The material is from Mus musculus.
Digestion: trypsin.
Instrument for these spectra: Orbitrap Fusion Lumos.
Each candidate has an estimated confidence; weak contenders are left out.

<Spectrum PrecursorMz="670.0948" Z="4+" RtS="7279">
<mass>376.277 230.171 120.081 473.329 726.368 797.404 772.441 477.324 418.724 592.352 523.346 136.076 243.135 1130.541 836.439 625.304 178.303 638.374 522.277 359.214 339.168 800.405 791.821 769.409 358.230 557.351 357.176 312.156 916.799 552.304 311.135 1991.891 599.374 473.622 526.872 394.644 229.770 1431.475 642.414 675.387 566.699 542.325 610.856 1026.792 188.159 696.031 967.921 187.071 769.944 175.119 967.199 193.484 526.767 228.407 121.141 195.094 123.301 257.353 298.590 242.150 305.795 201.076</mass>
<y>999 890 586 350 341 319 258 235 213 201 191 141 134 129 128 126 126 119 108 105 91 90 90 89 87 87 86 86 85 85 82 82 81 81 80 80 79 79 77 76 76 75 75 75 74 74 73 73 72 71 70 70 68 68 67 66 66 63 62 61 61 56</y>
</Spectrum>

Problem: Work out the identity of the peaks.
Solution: 376.277: y1, 230.171: cleaved tag, 120.081: F immonium, 726.368: b4, 797.404: b5, 772.441: y5-CH4SO, 477.324: y2, 418.724: y5++, 592.352: y3, 136.076: Y immonium, 1130.541: b8, 836.439: y5, 522.277: b2, 359.214: b1, 339.168: IEN-H2O internal, 769.409: a5, 357.176: IEN internal, 675.387: y4-CH4SO

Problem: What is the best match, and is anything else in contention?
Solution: [+229.1629]-EYFGAFGEIENIELPM[+15.9949]DTK[+229.1629]
Confidence: 99%

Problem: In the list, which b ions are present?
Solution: b1, b2, b4, b5 and b8.

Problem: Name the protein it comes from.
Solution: Heterogeneous nuclear ribonucleoprotein D-like (Hnrnpdl, Q9Z130), residues 132 to 150.

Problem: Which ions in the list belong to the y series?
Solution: y1, y2, y3 and y5.

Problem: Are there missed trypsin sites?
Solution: Missed sites: 0.